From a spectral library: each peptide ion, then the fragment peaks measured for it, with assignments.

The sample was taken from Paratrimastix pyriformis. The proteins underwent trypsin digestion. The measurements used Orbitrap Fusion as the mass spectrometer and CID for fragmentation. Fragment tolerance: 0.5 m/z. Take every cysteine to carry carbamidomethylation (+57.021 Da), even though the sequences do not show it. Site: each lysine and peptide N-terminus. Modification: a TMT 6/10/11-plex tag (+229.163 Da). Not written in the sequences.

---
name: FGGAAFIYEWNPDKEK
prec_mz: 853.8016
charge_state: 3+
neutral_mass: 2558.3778
mz_values: [376.2, 431.9, 528.6, 538.0, 562.3, 595.1, 601.2, 633.3, 688.2, 706.5, 708.3, 743.7, 746.9, 752.4, 766.5, 775.9, 780.4, 781.5, 801.7, 803.9, 805.0, 822.2, 829.6, 831.2, 832.3, 833.7, 834.7, 835.9, 837.5, 838.8, 840.8, 841.7, 842.3, 843.0, 845.2, 862.3, 893.4, 894.5, 904.5, 977.5, 999.7, 1007.0, 1035.3, 1036.5, 1056.8, 1074.7, 1075.8, 1092.4, 1093.2, 1102.2, 1165.6, 1166.5, 1185.7, 1186.6, 1188.8, 1189.9, 1193.0, 1193.9, 1201.5, 1202.1, 1203.2, 1485.9, 1486.8, 1699.0]
intensity_values: [0.095, 0.432, 0.097, 0.549, 0.090, 0.129, 0.073, 0.126, 0.319, 0.082, 0.081, 0.080, 0.098, 0.133, 0.112, 0.101, 0.300, 0.171, 0.075, 0.077, 0.088, 0.178, 0.109, 0.172, 0.171, 0.076, 0.145, 0.129, 0.106, 0.175, 0.088, 0.073, 0.143, 0.091, 0.247, 0.075, 0.255, 0.121, 0.092, 0.070, 0.124, 0.082, 0.113, 0.079, 0.156, 0.451, 0.185, 0.329, 0.159, 0.073, 0.109, 0.138, 0.154, 0.194, 0.179, 0.117, 0.081, 0.118, 0.105, 0.246, 1.000, 0.076, 0.106, 0.169]
ion: ["y1", "y3^2+", null, "y5^2+", "b4", "y6^2+", null, "b5", "y7^2+", null, null, "b11^2+ or y8-18^2+", null, "y8^2+ or a6", null, null, "b6", "b6 isotope", null, null, null, null, null, null, null, null, null, null, null, null, null, null, null, null, null, null, "b7", "b7 isotope", null, "y4", "y12^2+", null, "y13^2+", null, "b8 or y5-18", "y5", "y5 isotope", "y15^2+ or b15^2+", null, null, null, null, "b9", null, "y6", "y6 isotope", null, null, null, null, null, "b11", "y8-17", null]
How sure: high, 99%

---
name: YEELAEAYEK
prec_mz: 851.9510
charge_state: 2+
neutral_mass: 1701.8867
mz_values: [365.3, 376.2, 377.0, 393.2, 487.3, 494.3, 505.3, 522.2, 523.3, 623.2, 644.1, 650.3, 651.2, 652.3, 668.3, 669.3, 736.4, 739.3, 740.4, 764.4, 765.6, 772.7, 773.3, 774.4, 786.3, 807.4, 819.4, 820.2, 828.8, 834.2, 835.4, 840.6, 842.9, 868.4, 869.7, 936.4, 938.9, 939.6, 964.5, 1035.7, 1052.7, 1059.6, 1163.8, 1170.6, 1181.0, 1181.7, 1182.4, 1198.8, 1200.5, 1292.7, 1299.7, 1310.7, 1311.6, 1327.7, 1328.5, 1345.6, 1473.8, 1527.6, 1530.9, 1544.8, 1545.9, 1546.9, 1547.8, 1548.9]
intensity_values: [0.094, 0.520, 0.038, 0.236, 0.042, 0.104, 0.310, 0.445, 0.028, 0.135, 0.065, 0.064, 0.785, 0.074, 0.492, 0.046, 0.098, 0.946, 0.081, 0.723, 0.065, 0.094, 0.070, 0.079, 0.030, 0.046, 0.035, 0.039, 0.048, 0.033, 0.615, 0.035, 0.482, 0.450, 0.028, 0.074, 0.029, 0.843, 1.000, 0.619, 0.629, 0.062, 0.078, 0.055, 0.038, 0.388, 0.059, 0.285, 0.033, 0.070, 0.040, 0.343, 0.044, 0.473, 0.063, 0.103, 0.238, 0.099, 0.063, 0.616, 0.526, 0.038, 0.123, 0.440]
ion: ["a1", "y1", null, "b1", "y2-18", "a2", "y2", "b2", "b2 isotope", "a3", null, "y3-18", "b3", "b3 isotope", "y3", "y3 isotope", "a4", "y4", "y4 isotope", "b4", null, null, null, null, null, "a5", null, null, null, null, "b5", null, "prec-18^2+", "y5", null, "a6", null, "y6", "b6", "b7", "y7", null, "y8-18", "a8", null, "y8", null, "b8", null, "y9-18", "a9", "y9", "y9 isotope", "b9", "b9 isotope", null, null, null, null, null, null, null, null, null]
How sure: high, 99%

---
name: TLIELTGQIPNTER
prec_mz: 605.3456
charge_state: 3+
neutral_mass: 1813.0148
mz_values: [230.2, 287.1, 299.5, 308.8, 329.3, 365.2, 400.2, 401.0, 420.2, 427.7, 428.3, 429.1, 432.8, 436.9, 441.9, 449.3, 450.8, 451.6, 457.8, 470.4, 479.3, 482.5, 487.9, 499.7, 508.3, 519.1, 529.2, 534.3, 534.9, 539.2, 543.4, 556.1, 557.2, 579.2, 584.9, 585.8, 590.9, 593.3, 593.9, 597.7, 598.3, 599.7, 616.3, 617.2, 664.9, 669.7, 686.4, 687.5, 705.7, 719.5, 729.3, 730.4, 756.0, 799.6, 800.6, 829.0, 857.4, 897.3, 900.6, 914.7, 957.7, 1085.7, 1086.7, 1198.9]
intensity_values: [0.018, 0.057, 0.032, 0.084, 0.023, 0.043, 0.104, 0.017, 0.016, 0.017, 0.024, 0.019, 0.019, 0.020, 0.061, 0.015, 0.414, 0.041, 0.058, 0.313, 0.070, 0.022, 0.029, 0.018, 0.044, 0.025, 0.017, 0.087, 0.024, 0.031, 0.363, 0.032, 0.040, 0.019, 0.015, 0.137, 0.147, 0.048, 0.045, 0.015, 0.028, 0.153, 1.000, 0.166, 0.024, 0.028, 0.110, 0.019, 0.048, 0.016, 0.121, 0.030, 0.042, 0.163, 0.024, 0.019, 0.060, 0.016, 0.074, 0.106, 0.037, 0.180, 0.059, 0.042]
ion: [null, "y2-17", null, "y5^2+", null, "y6^2+", "b5^2+", null, null, null, null, null, null, null, null, null, "b6^2+", null, "y8^2+", "b7-18^2+", "b7^2+", null, null, null, "y9^2+", null, null, "b8-18^2+", null, null, "b8^2+", null, null, null, null, null, "b9-18^2+", null, null, null, "y5-18", null, "y5", "y5 isotope", null, null, null, null, null, null, "y6", "y6 isotope", "b12^2+", "b5", "b5 isotope", null, "y7", null, "b6", "y8", null, "b8", "b8 isotope", null]
How sure: high, 99%